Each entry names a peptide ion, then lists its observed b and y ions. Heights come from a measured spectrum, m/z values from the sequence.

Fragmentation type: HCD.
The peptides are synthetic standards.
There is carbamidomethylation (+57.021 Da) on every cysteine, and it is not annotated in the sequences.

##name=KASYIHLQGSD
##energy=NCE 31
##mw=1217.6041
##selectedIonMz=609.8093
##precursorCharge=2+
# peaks
471.264 | 100% "b8^2+"
656.300 | 83% "y6"
813.462 | 83% "b7"
700.378 | 79% "b6"
1090.516 | 79% "y10"
1019.479 | 74% "y9"
350.692 | 62% "b6^2+"
499.775 | 55% "b9^2+"
406.157 | 45% "y4"
543.291 | 45% "b10^2+"
200.139 | 34% "b2"
407.235 | 32% "b7^2+"
563.319 | 32% "b5"
221.077 | 26% "y2"
519.241 | 25% "y5"
769.384 | 23% "y7"
941.520 | 21% "b8"
278.098 | 19% "y3"
134.045 | 17% "y1"
450.235 | 13% "b4"
932.447 | 11% "y8"
287.171 | 9% "b3"

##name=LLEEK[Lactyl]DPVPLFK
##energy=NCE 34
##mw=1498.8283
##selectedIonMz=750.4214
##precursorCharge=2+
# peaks
504.318 | 100% "y4"
700.439 | 40% "y6"
227.175 | 27% "b2"
294.181 | 26% "y2"
1273.667 | 21% "y10"
815.466 | 18% "y7"
147.113 | 14% "y1"
1144.625 | 13% "y9"
1015.582 | 12% "y8"
356.218 | 6% "b3"
407.265 | 5% "y3"
485.261 | 3% "b4"
800.404 | 3% "b6"
603.386 | 2% "y5"
996.525 | 2% "b8"
1386.751 | 2% "y11"
1206.662 | 2% "b10"
685.377 | 2% "b5"
1093.578 | 1% "b9"
508.295 | 1% "y8^2+"

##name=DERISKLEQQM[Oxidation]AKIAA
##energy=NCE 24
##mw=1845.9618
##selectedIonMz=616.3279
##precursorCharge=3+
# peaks
787.404 | 100% "b13^2+"
723.356 | 50% "b12^2+"

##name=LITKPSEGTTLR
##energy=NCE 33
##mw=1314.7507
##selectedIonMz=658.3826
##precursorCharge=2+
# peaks
860.447 | 100% "y8"
1089.590 | 23% "y10"
227.175 | 12% "b2"
494.775 | 9% "y9^2+"
988.542 | 7% "y9"
430.727 | 7% "y8^2+"
547.320 | 5% "y5"
763.394 | 5% "y7"
328.223 | 4% "b3"
545.299 | 4% "y10^2+"
175.119 | 3% "y1"
601.841 | 2% "y11^2+"
676.362 | 2% "y6"
288.203 | 1% "y2"
553.371 | 1% "b5"

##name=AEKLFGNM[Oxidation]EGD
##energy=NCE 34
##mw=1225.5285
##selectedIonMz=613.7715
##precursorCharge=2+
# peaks
134.045 | 100% "y1"
442.266 | 97% "b4"
191.066 | 88% "y2"
589.334 | 71% "b5"
201.087 | 57% "b2"
329.182 | 34% "b3"
467.144 | 29% "y4"
760.399 | 25% "b7"
638.209 | 18% "y6"
1026.456 | 18% "y9"
320.109 | 17% "y3"
785.277 | 16% "y7"
907.434 | 15% "b8"
454.221 | 14% "b8^2+"
646.356 | 11% "b6"
1036.477 | 11% "b9"
581.187 | 10% "y5"

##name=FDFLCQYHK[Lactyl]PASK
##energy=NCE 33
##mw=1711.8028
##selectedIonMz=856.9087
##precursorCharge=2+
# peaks
402.235 | 100% "y4"
263.103 | 73% "b2"
410.171 | 50% "b3"
234.145 | 35% "y2"
602.351 | 32% "y5"
739.410 | 21% "y6"
147.113 | 15% "y1"
902.473 | 12% "y7"
1030.532 | 12% "y8"
305.182 | 9% "y3"
523.255 | 6% "b4"

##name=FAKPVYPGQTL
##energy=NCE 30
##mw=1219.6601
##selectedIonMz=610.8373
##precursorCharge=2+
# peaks
233.150 | 100% "y2"
515.282 | 76% "y5"
706.392 | 76% "b6"
132.102 | 53% "y1"
988.525 | 27% "b9"
678.346 | 24% "y6"
543.329 | 19% "b5"
860.466 | 18% "b8"
219.113 | 17% "b2"
803.445 | 17% "b7"
347.208 | 11% "b3"
545.290 | 11% "b10^2+"
1002.562 | 11% "y9"
430.737 | 6% "b8^2+"

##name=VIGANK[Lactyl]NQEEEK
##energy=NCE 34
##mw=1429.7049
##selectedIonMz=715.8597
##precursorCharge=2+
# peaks
1218.560 | 100% "y10"
776.342 | 36% "y6"
1090.501 | 28% "y8"
213.160 | 20% "b2"
976.458 | 20% "y7"
270.181 | 20% "b3"
534.241 | 13% "y4"
662.299 | 11% "y5"
1161.538 | 10% "y9"
276.155 | 9% "y2"
147.113 | 8% "y1"
405.198 | 6% "y3"
666.326 | 5% "y11^2+"
545.754 | 4% "y8^2+"
1331.644 | 4% "y11"
341.218 | 2% "b4"
609.784 | 2% "y10^2+"
488.733 | 2% "y7^2+"
655.377 | 2% "b6"
455.261 | 2% "b5"
581.273 | 1% "y9^2+"
328.192 | 1% "b6^2+"
769.420 | 1% "b7"

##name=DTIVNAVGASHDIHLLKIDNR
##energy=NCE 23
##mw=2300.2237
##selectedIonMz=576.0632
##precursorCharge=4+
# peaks
658.029 | 100% "y18^3+"
695.724 | 57% "y19^3+"
625.006 | 56% "y17^3+"
217.082 | 21% "b2"
794.931 | 17% "y14^2+"
586.992 | 11% "y16^3+"
330.166 | 10% "b3"
563.313 | 10% "y15^3+"
289.162 | 9% "y2"
530.290 | 5% "y14^3+"
844.466 | 5% "y15^2+"
429.234 | 4% "b4"
561.343 | 3% "y9^2+"
730.902 | 3% "y12^2+"
879.984 | 3% "y16^2+"
937.006 | 3% "y17^2+"
645.368 | 2% "y5"
687.386 | 2% "y11^2+"
766.421 | 2% "y13^2+"
614.314 | 1% "b6"
758.452 | 1% "y6"